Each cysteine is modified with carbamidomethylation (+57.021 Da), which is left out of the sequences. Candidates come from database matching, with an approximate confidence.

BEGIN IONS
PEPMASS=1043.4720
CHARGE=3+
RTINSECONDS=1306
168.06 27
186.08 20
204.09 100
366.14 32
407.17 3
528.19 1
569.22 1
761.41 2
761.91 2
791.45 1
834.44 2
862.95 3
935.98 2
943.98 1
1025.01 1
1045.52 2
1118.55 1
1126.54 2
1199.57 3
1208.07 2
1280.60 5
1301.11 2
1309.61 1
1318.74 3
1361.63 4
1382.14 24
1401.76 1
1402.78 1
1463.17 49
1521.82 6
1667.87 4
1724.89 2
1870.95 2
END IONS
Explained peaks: none made
Putative peptide: unidentified
Measured neutral mass: 3127.394 Da

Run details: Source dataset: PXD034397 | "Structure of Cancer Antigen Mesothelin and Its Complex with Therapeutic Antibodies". The sample was prepared from Homo sapiens. Sample details: material: patient ascites, purified mesothelin; extract: affinity purified, trypsin digest. Enzyme used for proteolysis: trypsin. Measurements were performed with Orbitrap Fusion as the instrument.